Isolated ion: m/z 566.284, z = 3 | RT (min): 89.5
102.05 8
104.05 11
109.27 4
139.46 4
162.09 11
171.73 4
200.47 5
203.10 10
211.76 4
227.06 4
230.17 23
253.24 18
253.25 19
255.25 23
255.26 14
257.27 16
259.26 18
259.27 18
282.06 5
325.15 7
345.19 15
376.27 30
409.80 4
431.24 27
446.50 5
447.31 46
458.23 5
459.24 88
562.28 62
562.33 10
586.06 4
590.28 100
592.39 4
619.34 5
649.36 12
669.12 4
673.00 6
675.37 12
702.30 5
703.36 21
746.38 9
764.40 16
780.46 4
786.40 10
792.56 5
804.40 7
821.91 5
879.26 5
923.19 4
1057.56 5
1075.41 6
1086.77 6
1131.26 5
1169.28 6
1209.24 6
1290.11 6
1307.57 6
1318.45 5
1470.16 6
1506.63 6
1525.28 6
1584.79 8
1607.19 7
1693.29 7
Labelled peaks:
  376.27 y1
  447.31 y2
  562.33 y3
  649.36 y4
  764.40 y5
  345.19 b1
  459.24 b2
  590.28 b3
  703.36 b4
  804.40 b5
  746.38 y5-H2O
  786.40 b5-H2O
  431.24 a2
  562.28 a3
  675.37 a4
  102.05 imm E
  104.05 imm M
  230.17 tag ion
Top candidate: (tmt)-DNMITEDSDAK(tmt)
Probability: 0.99
Bond coverage: 10 of 10 | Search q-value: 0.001 | Protein match: ATP synthase subunit alpha (MGAL_10B056553, A0A8B6CRC1)

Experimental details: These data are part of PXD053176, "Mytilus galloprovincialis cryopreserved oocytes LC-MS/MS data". organism=Mytilus galloprovincialis. The sample: material: oocytes; multiplexed conditions: seawater control, DMSO 1.5 M, ethylene glycol 1.5 M, each cryoprotectant with flash freezing or monitored slow freezing; fraction: 1. Cleavage enzyme: trypsin. Spectra were acquired on LTQ Orbitrap Elite.